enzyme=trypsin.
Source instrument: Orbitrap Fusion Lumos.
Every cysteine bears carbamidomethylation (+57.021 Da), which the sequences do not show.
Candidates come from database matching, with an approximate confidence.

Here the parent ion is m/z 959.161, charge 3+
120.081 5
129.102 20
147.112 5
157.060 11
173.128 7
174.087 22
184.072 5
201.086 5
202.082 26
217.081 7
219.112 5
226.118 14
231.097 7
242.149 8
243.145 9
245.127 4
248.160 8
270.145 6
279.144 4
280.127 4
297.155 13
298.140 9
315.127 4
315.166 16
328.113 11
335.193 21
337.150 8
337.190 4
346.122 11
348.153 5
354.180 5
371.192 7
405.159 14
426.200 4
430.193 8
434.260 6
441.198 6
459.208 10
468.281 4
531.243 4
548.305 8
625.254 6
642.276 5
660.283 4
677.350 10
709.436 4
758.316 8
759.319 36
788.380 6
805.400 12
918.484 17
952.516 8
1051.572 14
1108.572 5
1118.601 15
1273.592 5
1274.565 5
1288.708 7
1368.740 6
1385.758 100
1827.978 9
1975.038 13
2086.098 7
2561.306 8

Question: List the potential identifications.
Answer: NSLDTELQFAENKPGLSLLQENVSTK, probability 0.99

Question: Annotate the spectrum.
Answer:
147.112: y1
248.160: y2
335.193: y3
434.260: y4
548.305: y5
677.350: y6
805.400: y7
918.484: y8
1118.601: y10
1288.708: y12
1385.758: y13
1827.978: y17
1975.038: y18
2561.306: y23
202.082: b2
315.166: b3
430.193: b4
531.243: b5
660.283: b6
129.102: y1-H2O
788.380: y7-NH3
1368.740: y13-NH3
184.072: b2-H2O
297.155: b3-H2O
298.140: b3-NH3
642.276: b6-H2O
174.087: a2
201.086: int AE
217.081: int DT
219.112: int FA
231.097: int TE
242.149: int LQ
243.145: int NK
315.127: int AEN
328.113: int DTE-H2O
346.122: int DTE
348.153: int FAE
371.192: int ELQ
459.208: int LDTE
468.281: int PGLSL
120.081: immonium F